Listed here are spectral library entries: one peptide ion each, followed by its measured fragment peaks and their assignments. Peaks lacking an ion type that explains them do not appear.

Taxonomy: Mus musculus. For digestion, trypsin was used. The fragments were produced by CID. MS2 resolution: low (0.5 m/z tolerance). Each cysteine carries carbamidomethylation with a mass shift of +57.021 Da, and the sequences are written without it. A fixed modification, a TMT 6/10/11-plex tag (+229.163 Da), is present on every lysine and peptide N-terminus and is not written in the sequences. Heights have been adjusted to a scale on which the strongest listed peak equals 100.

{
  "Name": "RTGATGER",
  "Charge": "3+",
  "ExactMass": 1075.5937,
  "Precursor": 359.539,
  "msms": [[175.20, 27, "y(1)"], [231.69, 5, "y(4)^2+"], [308.31, 3, "b(4)^2+"], [344.20, 10, "y(3)-NH3"], [353.65, 41, "parent-H2O^3+"], [387.24, 13, "b(6)^2+"], [451.85, 100, "b(7)^2+"], [462.27, 20, "y(4)"], [527.28, 9, "b(3)-NH3"], [590.32, 3, "y(6)"], [691.36, 2, "y(7)"]]
}
Confidence in the match: 99%

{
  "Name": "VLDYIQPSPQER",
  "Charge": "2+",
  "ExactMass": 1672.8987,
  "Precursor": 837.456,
  "msms": [[301.28, 6, "a(1)"], [329.28, 11, "b(1)"], [442.28, 11, "b(2)"], [512.15, 4, "y(4)-NH3"], [557.26, 100, "b(3)"], [558.27, 6, "b(3) isotope"], [692.45, 3, "a(4)"], [713.23, 43, "y(6)"], [720.27, 33, "b(4)"], [824.38, 12, "y(7)-NH3"], [828.49, 39, "parent-H2O^2+"], [841.24, 4, "y(7)"], [933.44, 5, "a(6)"], [944.48, 4, "b(6)-NH3"], [954.42, 18, "y(8)"], [961.47, 55, "b(6)"], [1058.65, 3, "b(7)"], [1117.47, 98, "y(9)"], [1118.62, 10, "y(9) isotope"], [1232.39, 14, "y(10)"], [1233.22, 5, "y(10) isotope"], [1345.68, 30, "y(11)"], [1346.86, 4, "y(11) isotope"], [1499.66, 9, "b(11)"]]
}
Confidence in the match: 99%

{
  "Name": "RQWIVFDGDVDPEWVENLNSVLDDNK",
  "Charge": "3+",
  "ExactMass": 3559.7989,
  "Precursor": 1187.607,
  "msms": [[456.78, 3, "b(5)^2+"], [490.15, 7, "y(2)"], [587.92, 44, "b(7)^2+"], [605.22, 3, "y(3)"], [720.29, 5, "y(4)"], [781.26, 100, "b(11)^2+"], [813.18, 3, "b(4)"], [833.24, 12, "y(5)"], [834.21, 6, "y(5) isotope"], [932.47, 6, "y(6)"], [987.08, 5, "b(14)^2+"], [1001.38, 12, "y(7)-H2O or y(15)^2+"], [1019.41, 3, "y(7)"], [1036.98, 9, "b(15)^2+"], [1101.45, 10, "b(16)^2+"], [1133.45, 5, "y(8)"], [1134.39, 3, "y(8) isotope"], [1158.08, 5, "b(17)^2+"], [1174.35, 7, "b(7)"], [1246.38, 3, "y(9)"], [1360.77, 3, "y(10)"], [1421.48, 8, "b(22)^2+"], [1560.63, 8, "b(11)"], [1588.80, 4, "y(12)"]]
}
Confidence in the match: 99%

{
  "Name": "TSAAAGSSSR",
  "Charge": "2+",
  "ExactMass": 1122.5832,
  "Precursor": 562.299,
  "msms": [[175.10, 7, "y(1)"], [303.18, 5, "a(1)"], [331.18, 11, "b(1)"], [418.14, 8, "b(2)"], [461.16, 2, "a(3)"], [476.10, 4, "y(5)-NH3"], [489.12, 18, "b(3)"], [490.04, 4, "b(3) isotope"], [493.11, 5, "y(5)"], [532.27, 8, "a(4)"], [553.24, 100, "parent-H2O^2+"], [631.14, 17, "b(5)"], [632.14, 2, "b(5) isotope"], [635.05, 11, "y(7)"], [635.94, 2, "y(7) isotope"], [688.34, 14, "b(6)"], [706.11, 11, "y(8)"], [707.13, 2, "y(8) isotope"], [757.24, 3, "b(7)-H2O"], [775.21, 16, "b(7)"], [776.37, 2, "b(7) isotope"], [793.10, 27, "y(9)"], [794.11, 7, "y(9) isotope"], [844.21, 5, "b(8)-H2O"], [862.13, 9, "b(8)"], [931.19, 8, "b(9)-H2O"], [932.33, 2, "b(9)-H2O isotope"], [949.21, 10, "b(9)"], [950.27, 3, "b(9) isotope"]]
}
Confidence in the match: 99%

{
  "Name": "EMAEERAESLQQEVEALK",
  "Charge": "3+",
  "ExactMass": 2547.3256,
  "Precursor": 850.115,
  "msms": [[376.34, 17, "y(1)"], [488.36, 5, "b(6)^2+"], [489.37, 14, "y(2)"], [560.32, 23, "y(3)"], [588.28, 10, "b(8)^2+"], [689.31, 29, "y(4)"], [690.29, 38, "b(4)"], [691.26, 10, "b(4) isotope"], [752.38, 15, "b(11)^2+ or y(11)^2+"], [788.47, 24, "y(5)"], [789.56, 13, "y(5) isotope"], [816.87, 14, "b(12)^2+"], [819.31, 7, "b(5)"], [844.44, 56, "parent-H2O^3+"], [865.60, 10, "y(13)^2+"], [881.24, 70, "b(13)^2+"], [921.08, 8, "y(14)-H2O^2+"], [930.50, 100, "b(14)^2+ or y(14)^2+"], [995.12, 51, "b(15)^2+"], [1045.43, 5, "y(7)"], [1087.44, 34, "b(17)^2+"], [1096.03, 34, "y(17)^2+"], [1373.69, 5, "y(10)"]]
}
Confidence in the match: 99%

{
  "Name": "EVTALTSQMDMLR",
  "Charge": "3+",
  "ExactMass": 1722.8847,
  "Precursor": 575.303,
  "msms": [[288.23, 7, "y(2)"], [397.09, 3, "y(6)^2+"], [419.24, 8, "y(3)"], [422.74, 31, "b(6)^2+"], [440.69, 9, "y(7)^2+"], [457.28, 25, "b(7)-H2O^2+"], [491.31, 9, "y(8)^2+"], [521.40, 8, "b(8)-H2O^2+"], [530.22, 12, "b(8)^2+"], [534.23, 25, "y(4)"], [535.35, 2, "y(4) isotope"], [547.65, 4, "y(9)^2+"], [559.24, 3, "b(3)"], [569.24, 100, "parent-H2O^3+"], [595.75, 26, "b(9)^2+"], [630.21, 7, "b(4)"], [653.15, 11, "b(10)^2+"], [665.18, 25, "y(5)"], [666.24, 4, "y(5) isotope"], [718.80, 16, "b(11)^2+"], [743.29, 15, "b(5)"], [775.33, 21, "b(12)^2+"], [793.23, 10, "y(6)"], [844.31, 12, "b(6)"], [845.16, 3, "b(6) isotope"], [880.23, 8, "y(7)"], [881.25, 2, "y(7) isotope"], [981.42, 7, "y(8)"]]
}
Confidence in the match: 99%